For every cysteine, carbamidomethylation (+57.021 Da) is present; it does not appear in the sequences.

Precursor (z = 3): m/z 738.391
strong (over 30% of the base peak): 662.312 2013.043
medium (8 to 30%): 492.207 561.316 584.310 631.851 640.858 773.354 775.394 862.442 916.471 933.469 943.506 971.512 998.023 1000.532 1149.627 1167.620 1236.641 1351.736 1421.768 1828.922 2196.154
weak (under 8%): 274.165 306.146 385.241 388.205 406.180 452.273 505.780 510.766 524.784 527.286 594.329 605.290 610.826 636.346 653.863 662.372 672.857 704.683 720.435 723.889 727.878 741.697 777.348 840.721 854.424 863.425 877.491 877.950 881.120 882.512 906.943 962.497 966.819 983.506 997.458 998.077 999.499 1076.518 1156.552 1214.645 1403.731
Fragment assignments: internal-GTF 306.146; b4 385.241; y7++ 388.205; y4 492.207; b12++ 584.310; y5 605.290; b13-H2O++ 631.851; b13++ 640.858; y6 662.312; y7 775.394; y8 862.442; y17-NH3++ 877.950; y9 933.469; b20++ 962.497; y19++ 971.512; y20-H2O++ 998.023; b12-H2O 1149.627; b12 1167.620; y12 1214.645; b14 1351.736; y18 1828.922; y20 2013.043
Candidate: SLALGTFAHTPALASLGLSN[Deamidated]N[Deamidated]R
Certainty: 95%
Close rivals: none close
Theoretical neutral mass: 2212.1488 Da; Share of listed intensity explained: 56%; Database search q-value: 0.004

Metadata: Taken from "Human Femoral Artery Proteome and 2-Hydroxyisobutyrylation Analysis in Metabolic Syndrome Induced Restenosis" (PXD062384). The sample was sourced from Homo sapiens. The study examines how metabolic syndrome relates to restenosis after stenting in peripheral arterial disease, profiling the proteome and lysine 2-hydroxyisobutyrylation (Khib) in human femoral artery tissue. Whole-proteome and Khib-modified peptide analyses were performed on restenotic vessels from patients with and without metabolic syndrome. Protein digestion was performed with trypsin. Acquired on timsTOF Pro. Fragment peaks have been charge-reduced to 1+ wherever their charge could be determined.